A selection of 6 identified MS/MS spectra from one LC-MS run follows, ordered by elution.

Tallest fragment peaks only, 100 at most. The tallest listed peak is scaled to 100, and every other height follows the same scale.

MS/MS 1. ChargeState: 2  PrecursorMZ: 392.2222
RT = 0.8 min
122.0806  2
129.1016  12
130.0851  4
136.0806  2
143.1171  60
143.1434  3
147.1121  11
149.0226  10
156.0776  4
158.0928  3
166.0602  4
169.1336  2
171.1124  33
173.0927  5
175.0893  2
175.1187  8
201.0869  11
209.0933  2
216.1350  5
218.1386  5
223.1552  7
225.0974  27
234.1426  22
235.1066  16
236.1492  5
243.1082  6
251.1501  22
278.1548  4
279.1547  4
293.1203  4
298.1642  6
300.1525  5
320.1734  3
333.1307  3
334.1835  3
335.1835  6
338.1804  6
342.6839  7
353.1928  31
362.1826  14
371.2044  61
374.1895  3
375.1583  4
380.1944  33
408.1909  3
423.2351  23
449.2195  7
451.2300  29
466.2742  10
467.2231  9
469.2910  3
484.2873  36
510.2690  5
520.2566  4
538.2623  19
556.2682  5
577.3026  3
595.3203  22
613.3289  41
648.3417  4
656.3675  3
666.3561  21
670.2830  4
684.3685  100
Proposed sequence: VAELHSK
Posterior probability: 99%
Alternative assignments: none found
Peak labels: {"y1-H2O": 129.1016, "y1-NH3": 130.0851, "a2": 143.1171, "y1": 147.1121, "b2": 171.1124, "internal AE-CO": 173.0927, "internal AE": 201.0869, "y2-H2O": 216.1350, "internal LH-CO": 223.1552, "internal HS": 225.0974, "y2": 234.1426, "internal LH": 251.1501, "y5-H2O 2+": 298.1642, "b3": 300.1525, "internal LHS-H2O": 320.1734, "internal LHS": 338.1804, "y6 2+": 342.6839, "y3-H2O": 353.1928, "internal ELH-H2O": 362.1826, "y3": 371.2044, "internal ELH": 380.1944, "internal AELH": 451.2300, "y4-H2O": 466.2742, "internal ELHS": 467.2231, "y4": 484.2873, "y5-H2O": 595.3203, "y5": 613.3289, "y6-H2O": 666.3561, "y6": 684.3685}

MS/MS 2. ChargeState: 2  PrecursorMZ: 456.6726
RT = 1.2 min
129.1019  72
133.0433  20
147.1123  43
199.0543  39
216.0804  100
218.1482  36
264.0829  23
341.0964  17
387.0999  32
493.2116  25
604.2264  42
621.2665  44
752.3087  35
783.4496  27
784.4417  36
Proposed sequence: C[+57.0215]MQC[+57.0215]DAK
Posterior probability: 99%
Alternative assignments: none found
Peak labels: {"y1-H2O": 129.1019, "a1": 133.0433, "y1": 147.1123, "y2": 218.1482, "a2": 264.0829, "y4": 493.2116, "y5": 621.2665, "y6": 752.3087}

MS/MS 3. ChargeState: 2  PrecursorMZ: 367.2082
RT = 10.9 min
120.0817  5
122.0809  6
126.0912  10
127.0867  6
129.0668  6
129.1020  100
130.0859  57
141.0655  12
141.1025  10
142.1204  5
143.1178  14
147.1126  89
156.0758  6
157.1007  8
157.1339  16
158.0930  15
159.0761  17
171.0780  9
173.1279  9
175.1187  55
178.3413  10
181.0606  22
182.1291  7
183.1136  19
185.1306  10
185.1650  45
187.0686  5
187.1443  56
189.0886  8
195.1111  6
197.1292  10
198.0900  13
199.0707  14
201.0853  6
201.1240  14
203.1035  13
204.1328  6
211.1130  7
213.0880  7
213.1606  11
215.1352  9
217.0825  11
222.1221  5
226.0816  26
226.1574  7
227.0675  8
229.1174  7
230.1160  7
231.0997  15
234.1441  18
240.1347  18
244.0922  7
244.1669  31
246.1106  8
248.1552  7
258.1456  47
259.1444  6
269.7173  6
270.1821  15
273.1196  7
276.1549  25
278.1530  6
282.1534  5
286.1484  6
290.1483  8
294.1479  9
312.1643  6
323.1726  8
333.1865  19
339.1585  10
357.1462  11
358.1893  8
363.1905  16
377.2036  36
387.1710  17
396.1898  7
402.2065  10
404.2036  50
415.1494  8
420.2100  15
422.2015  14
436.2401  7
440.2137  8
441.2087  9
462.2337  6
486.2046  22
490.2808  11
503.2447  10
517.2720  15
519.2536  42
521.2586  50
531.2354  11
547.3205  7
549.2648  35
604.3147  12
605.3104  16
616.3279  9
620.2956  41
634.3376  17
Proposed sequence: VLTGSEK
Posterior probability: 99%
Alternative assignments: none found
Peak labels: {"y1-H2O": 129.1020, "y1-NH3": 130.0859, "y1": 147.1126, "a2": 185.1650, "b2": 213.1606, "internal TGS": 246.1106, "y2-H2O": 258.1456, "y2": 276.1549, "y3": 363.1905, "y4": 420.2100, "y5-H2O": 503.2447, "y5": 521.2586, "y6-H2O": 616.3279, "y6": 634.3376}

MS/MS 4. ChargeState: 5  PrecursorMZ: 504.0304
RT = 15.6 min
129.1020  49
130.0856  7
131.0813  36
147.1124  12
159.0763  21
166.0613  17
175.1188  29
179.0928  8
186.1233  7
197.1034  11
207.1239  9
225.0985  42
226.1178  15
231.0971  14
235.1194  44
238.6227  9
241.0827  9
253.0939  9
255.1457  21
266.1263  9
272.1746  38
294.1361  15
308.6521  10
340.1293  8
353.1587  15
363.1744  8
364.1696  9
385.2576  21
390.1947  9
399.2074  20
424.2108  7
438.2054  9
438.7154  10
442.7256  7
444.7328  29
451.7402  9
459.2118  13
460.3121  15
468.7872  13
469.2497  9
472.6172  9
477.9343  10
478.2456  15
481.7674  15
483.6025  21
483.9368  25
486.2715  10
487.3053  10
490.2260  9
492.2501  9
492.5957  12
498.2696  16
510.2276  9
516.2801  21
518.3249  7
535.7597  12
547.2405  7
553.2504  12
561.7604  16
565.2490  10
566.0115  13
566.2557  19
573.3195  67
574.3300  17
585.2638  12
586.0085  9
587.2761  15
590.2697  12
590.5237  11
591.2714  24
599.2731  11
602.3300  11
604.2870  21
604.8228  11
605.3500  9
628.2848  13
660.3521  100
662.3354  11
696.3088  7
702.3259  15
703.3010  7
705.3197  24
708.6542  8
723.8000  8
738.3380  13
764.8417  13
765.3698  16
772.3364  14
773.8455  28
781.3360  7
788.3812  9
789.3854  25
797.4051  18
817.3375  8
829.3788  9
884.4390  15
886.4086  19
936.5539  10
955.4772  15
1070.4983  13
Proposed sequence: GTPHSHQPQHSDHDASHSGMLPR
Posterior probability: 99%
Alternative assignments: none found
Peak labels: {"a2": 131.0813, "b2": 159.0763, "y1": 175.1188, "y2-NH3": 255.1457, "y2": 272.1746, "internal SHQ": 353.1587, "b7-H2O 2+": 364.1696, "y3": 385.2576, "y7 2+": 399.2074, "y8 2+": 442.7256, "internal PHSH": 459.2118, "y9 2+": 478.2456, "y10 2+": 535.7597, "y5": 573.3195, "y16 3+": 591.2714, "b6-H2O": 599.2731, "y11 2+": 604.2870, "y6": 660.3521, "y13-H2O 2+": 696.3088, "y13 2+": 705.3197, "y19 3+": 708.6542, "y14-H2O 2+": 764.8417, "b14-H2O 2+": 772.3364, "y14 2+": 773.8455, "b14 2+": 781.3360, "y7": 797.4051, "y8": 884.4390, "y16 2+": 886.4086, "y9": 955.4772, "y10": 1070.4983}

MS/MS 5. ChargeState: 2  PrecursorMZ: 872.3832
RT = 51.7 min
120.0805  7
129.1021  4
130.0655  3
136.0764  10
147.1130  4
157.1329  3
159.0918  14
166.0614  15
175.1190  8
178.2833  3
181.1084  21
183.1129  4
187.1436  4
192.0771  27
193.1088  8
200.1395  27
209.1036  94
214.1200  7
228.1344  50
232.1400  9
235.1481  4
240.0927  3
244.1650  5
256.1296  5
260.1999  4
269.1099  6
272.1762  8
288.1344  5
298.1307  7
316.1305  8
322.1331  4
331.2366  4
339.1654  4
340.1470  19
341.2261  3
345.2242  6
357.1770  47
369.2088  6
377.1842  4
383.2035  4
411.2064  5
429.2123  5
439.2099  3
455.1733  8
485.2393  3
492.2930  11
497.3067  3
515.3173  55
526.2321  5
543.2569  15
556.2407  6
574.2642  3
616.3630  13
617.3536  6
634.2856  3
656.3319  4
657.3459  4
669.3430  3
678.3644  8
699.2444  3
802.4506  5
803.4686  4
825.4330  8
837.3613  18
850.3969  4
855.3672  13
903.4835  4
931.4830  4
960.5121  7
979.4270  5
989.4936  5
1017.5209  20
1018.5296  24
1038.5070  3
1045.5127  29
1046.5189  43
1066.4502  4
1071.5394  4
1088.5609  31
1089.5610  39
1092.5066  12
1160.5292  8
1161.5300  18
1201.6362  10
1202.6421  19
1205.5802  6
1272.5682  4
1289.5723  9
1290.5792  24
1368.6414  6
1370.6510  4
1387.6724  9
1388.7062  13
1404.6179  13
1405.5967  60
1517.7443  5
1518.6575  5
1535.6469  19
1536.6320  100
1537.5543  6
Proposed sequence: AHMDEDGYFWFLGR
Posterior probability: 99%
Alternative assignments: none found
Peak labels: {"imm F": 120.0805, "imm Y": 136.0764, "imm W": 159.0918, "y1": 175.1190, "a2": 181.1084, "b2": 209.1036, "y2": 232.1400, "b3-H2O": 322.1331, "b3": 340.1470, "y3": 345.2242, "b4": 455.1733, "y4": 492.2930, "y5": 678.3644, "b6": 699.2444, "y6": 825.4330, "y8": 1045.5127, "y9": 1160.5292, "y10-NH3": 1272.5682, "y10": 1289.5723, "y11": 1404.6179, "y12-NH3": 1518.6575, "y12": 1535.6469}
Likely interfering peptide: NLEWIAGGTWTPSALK (2+), giving y1 147.1130, b2 228.1344, b3 357.1770, y5 515.3173, b4 543.2569, y6 616.3630, y9 960.5121

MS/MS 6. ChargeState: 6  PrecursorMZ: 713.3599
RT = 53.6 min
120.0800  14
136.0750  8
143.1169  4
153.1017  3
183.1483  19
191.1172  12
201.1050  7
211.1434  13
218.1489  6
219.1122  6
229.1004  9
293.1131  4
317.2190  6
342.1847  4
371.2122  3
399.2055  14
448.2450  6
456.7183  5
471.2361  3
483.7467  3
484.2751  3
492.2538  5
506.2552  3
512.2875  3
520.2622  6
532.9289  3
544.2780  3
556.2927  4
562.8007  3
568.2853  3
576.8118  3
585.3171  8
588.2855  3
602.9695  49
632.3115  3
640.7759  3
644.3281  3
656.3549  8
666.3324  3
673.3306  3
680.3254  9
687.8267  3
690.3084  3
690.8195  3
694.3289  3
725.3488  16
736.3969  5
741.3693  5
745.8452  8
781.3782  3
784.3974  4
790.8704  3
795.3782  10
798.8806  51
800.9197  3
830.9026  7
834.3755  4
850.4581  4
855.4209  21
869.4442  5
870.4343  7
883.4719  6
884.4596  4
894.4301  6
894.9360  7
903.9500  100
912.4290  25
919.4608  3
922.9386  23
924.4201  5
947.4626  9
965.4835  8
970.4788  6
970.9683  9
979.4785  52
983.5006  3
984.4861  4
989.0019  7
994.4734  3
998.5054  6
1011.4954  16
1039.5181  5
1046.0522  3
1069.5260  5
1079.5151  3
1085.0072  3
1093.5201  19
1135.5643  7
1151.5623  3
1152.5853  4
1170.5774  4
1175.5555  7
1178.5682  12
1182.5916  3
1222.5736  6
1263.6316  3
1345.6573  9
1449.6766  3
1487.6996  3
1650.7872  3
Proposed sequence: AFVTHGGANGVYEAIYHGIPMIGIPLFGEQHDNIAHMVAK
Posterior probability: 99%
Alternative assignments: none found
Peak labels: {"imm F": 120.0800, "imm Y": 136.0750, "internal IP-CO": 183.1483, "a2": 191.1172, "b2-H2O": 201.1050, "internal IP": 211.1434, "y2": 218.1489, "b2": 219.1122, "internal PM": 229.1004, "internal YE": 293.1131, "y3": 317.2190, "internal IPM": 342.1847, "internal GIPM": 399.2055, "b10 2+": 456.7183, "internal IYHG": 471.2361, "b11 2+": 506.2552, "internal PMIGI": 512.2875, "y14 3+": 532.9289, "internal PLFGE": 544.2780, "b5": 556.2927, "y10 2+": 568.2853, "y5": 585.3171, "y16 3+": 602.9695, "y11 2+": 632.3115, "y6": 656.3549, "b14 2+": 687.8267, "y13 2+": 725.3488, "b8": 741.3693, "y14 2+": 798.8806, "b9": 855.4209, "y8": 883.4719, "b17 2+": 894.4301, "y16-H2O 2+": 894.9360, "y16 2+": 903.9500, "b10": 912.4290, "b18 2+": 922.9386, "b19-H2O 2+": 970.4788, "b19-NH3 2+": 970.9683, "b19 2+": 979.4785, "a11": 983.5006, "y18 2+": 989.0019, "b11-NH3": 994.4734, "y9": 998.5054, "b11": 1011.4954, "b21-NH3 2+": 1085.0072, "b21 2+": 1093.5201, "y10": 1135.5643, "b23 2+": 1178.5682, "y11": 1263.6316, "y13": 1449.6766, "b16": 1650.7872}

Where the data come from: Sample origin: Mus musculus. FASP digestion with trypsin, immunoaffinity enrichment of carbamyl-lysine peptides with a pan-anti-carbamyl lysine antibody, desalting; nanoLC C18 reversed-phase on an Orbitrap Fusion Lumos, data-dependent acquisition with HCD fragmentation. Sample conditions: material: liver; extract: carbamyl-lysine peptide immunoenrichment. Peptides were generated by digestion with trypsin. Fragmentation by HCD; spectra measured on Orbitrap Fusion Lumos.